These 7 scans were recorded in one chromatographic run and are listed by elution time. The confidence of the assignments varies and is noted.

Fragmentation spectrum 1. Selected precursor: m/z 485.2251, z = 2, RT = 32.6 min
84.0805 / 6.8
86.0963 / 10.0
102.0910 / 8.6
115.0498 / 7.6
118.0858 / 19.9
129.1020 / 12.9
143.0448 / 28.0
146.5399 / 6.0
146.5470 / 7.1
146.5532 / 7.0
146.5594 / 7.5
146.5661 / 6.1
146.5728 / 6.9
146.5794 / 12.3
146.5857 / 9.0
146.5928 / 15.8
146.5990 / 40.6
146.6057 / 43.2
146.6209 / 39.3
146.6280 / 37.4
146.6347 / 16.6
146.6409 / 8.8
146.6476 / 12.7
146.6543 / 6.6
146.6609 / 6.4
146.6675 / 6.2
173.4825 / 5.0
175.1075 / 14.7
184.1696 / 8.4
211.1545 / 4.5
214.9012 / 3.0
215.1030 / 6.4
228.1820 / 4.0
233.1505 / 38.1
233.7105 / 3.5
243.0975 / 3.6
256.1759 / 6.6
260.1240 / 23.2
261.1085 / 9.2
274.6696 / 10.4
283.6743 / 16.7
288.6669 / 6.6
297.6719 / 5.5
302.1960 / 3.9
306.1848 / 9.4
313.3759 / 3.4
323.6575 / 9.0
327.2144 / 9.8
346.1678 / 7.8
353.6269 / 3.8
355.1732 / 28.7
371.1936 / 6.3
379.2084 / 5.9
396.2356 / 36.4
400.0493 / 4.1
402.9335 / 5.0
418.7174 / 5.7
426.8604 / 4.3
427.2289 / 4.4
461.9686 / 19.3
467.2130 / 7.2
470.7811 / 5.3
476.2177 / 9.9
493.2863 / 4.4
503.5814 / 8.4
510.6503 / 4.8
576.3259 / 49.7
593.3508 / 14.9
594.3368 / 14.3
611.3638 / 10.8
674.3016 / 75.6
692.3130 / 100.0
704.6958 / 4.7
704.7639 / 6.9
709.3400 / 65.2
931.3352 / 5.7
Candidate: no peptide assigned
Measured neutral mass: 968.436 Da

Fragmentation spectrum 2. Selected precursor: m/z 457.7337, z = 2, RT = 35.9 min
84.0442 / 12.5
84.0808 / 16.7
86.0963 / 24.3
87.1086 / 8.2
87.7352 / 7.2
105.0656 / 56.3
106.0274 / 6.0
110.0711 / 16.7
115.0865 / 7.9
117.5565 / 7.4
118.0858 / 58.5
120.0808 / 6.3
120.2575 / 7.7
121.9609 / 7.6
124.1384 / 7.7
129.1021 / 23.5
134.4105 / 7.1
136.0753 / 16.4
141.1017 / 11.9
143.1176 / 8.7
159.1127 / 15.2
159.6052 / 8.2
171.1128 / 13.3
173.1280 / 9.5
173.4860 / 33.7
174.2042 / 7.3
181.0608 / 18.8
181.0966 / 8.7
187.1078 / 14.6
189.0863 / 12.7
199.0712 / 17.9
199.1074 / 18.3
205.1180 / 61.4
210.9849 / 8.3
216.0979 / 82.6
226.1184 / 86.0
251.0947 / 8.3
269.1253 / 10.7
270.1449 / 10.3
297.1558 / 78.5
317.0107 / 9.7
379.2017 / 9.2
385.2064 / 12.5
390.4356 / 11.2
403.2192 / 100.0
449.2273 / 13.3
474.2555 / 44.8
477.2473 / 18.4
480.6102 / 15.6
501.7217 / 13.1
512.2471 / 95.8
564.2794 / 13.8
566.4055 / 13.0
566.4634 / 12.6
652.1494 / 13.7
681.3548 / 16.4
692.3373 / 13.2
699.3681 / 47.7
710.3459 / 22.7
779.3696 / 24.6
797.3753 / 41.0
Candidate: SQPQAPTSV (0.85); alternatively something unlisted (0.15)
Formula: C38H63N11O15 | Intensity explained: 64% | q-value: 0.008 | Measured neutral mass: 913.453 Da
Assignments:
y1	118.0858
y2	205.1180
y4	403.2192
y5	474.2555
y7	699.3681
b2	216.0979
b5	512.2471
b7	710.3459
b8	797.3753
y2-18	187.1078
y4-18	385.2064
y7-18	681.3548
b2-17	199.0712
b7-18	692.3373
b8-18	779.3696
internal PT-28	171.1128
internal PT-18	181.0966
internal TS	189.0863
internal PT	199.1074
internal QP	226.1184
internal APT	270.1449
internal PQA	297.1558
Imm-Q-17	84.0442

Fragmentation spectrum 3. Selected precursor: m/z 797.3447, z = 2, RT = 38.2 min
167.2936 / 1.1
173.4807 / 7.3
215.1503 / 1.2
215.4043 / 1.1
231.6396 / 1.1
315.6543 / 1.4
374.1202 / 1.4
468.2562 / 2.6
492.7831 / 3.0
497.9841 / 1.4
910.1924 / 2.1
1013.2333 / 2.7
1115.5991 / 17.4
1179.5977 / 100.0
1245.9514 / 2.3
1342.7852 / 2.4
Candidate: unknown
Measured neutral mass: 1592.675 Da

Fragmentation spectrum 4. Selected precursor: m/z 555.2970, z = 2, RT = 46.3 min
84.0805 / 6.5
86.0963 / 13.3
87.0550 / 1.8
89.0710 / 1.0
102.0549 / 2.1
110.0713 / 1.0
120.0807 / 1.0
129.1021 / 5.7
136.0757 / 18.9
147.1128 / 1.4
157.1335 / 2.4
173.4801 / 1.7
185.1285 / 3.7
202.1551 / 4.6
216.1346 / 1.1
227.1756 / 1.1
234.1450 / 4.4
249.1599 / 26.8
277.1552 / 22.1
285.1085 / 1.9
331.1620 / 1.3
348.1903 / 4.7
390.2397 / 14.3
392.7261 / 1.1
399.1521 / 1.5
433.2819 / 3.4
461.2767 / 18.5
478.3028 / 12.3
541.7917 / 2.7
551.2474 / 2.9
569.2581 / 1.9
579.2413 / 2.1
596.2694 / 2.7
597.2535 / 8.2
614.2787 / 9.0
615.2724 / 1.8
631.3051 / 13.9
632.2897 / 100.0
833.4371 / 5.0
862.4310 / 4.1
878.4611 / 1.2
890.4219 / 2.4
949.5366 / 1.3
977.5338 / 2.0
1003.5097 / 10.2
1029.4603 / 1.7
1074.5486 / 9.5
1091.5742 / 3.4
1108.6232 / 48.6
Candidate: no peptide assigned
Measured neutral mass: 1108.579 Da

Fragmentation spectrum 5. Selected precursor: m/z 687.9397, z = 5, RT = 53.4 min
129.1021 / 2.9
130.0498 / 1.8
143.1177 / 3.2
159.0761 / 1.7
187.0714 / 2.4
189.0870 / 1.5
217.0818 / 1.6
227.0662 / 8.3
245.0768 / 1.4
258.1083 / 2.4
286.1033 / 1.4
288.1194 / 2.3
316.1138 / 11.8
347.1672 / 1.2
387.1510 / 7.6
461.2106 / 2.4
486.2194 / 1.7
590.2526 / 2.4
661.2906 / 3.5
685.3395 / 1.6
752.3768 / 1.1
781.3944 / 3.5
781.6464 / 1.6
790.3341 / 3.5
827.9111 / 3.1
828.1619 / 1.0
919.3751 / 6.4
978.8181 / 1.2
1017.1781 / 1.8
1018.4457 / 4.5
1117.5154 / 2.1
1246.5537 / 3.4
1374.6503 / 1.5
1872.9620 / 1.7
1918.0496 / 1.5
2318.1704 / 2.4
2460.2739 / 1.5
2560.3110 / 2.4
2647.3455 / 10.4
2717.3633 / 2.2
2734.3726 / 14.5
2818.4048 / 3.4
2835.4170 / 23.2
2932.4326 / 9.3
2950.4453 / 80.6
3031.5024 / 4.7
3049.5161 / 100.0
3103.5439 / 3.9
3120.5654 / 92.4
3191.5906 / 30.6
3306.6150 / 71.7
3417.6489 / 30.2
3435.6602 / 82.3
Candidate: no peptide assigned
Measured neutral mass: 3434.662 Da

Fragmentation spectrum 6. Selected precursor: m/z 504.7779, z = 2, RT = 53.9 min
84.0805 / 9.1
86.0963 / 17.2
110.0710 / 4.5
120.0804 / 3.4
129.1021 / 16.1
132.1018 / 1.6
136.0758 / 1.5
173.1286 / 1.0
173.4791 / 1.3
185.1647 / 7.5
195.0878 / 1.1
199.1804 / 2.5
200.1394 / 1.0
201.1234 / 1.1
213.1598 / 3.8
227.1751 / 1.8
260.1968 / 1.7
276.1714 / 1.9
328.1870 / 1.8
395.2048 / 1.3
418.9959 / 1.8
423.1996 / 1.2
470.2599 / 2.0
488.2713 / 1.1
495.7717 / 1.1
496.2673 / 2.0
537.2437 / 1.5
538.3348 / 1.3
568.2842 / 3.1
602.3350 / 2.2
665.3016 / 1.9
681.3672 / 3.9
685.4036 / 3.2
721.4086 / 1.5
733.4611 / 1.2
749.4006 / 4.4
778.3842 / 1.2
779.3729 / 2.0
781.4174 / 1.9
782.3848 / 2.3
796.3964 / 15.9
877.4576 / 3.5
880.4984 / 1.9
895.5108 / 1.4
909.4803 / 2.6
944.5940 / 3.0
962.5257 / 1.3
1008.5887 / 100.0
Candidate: VLDIGHNQI (0.80); alternatively VLDLHGNQI (0.15)
Measured neutral mass: 1007.541 Da
Assignments (first sequence):
y1	132.1018
y5	568.2842
y6	681.3672
y7	796.3964
y8	909.4803
b2	213.1598
b3	328.1870
b7	749.4006
b8	877.4576
y7-18	778.3842
y7-17	779.3729
a2	185.1647
precursor-18^2+	495.7717
precursor-17^2+	496.2673
internal DIGH	423.1996
Imm-L/I	86.0963
Imm-H	110.0710

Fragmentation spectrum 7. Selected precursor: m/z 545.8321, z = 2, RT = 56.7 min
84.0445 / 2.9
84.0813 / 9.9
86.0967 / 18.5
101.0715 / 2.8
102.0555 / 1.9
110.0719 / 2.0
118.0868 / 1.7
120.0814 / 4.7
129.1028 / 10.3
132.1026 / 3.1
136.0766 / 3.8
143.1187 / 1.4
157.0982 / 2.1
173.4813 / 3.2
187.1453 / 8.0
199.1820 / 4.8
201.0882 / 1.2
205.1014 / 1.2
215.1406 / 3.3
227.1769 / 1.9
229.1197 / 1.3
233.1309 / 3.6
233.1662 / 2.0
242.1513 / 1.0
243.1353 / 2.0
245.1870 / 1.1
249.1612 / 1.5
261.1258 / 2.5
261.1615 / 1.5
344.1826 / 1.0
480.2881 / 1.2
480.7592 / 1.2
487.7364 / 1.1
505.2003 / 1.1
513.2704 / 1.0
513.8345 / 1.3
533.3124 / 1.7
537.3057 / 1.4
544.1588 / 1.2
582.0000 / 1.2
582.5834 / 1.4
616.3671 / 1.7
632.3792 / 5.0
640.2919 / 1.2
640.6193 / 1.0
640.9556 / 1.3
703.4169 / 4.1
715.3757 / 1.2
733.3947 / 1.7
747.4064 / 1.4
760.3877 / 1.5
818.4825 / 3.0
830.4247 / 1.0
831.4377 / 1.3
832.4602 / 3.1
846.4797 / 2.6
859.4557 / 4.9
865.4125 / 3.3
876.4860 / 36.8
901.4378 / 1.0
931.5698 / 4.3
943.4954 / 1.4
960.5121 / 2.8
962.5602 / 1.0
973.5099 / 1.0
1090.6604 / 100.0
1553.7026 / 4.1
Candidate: unknown
Measured neutral mass: 1089.650 Da
Seems to contain ions of: KLYGAVAEQL, charge 2, m/z 546.31; its peaks: y1 132.1026, b5 533.3124, b6 632.3792, b7 703.4169, b8 832.4602, b9 960.5121

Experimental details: Sample from Homo sapiens. The sample: run type: fraction series; strain: SK-N-MC expressing HLA-A*02:01; material: cells; health: Ewing sarcoma; treatment: untreated; extract: HLA class I peptides (bb7.2 immunoprecipitation); fraction: 9. The peptides were measured without protease digestion. The experiment used Orbitrap Fusion as its mass spectrometer.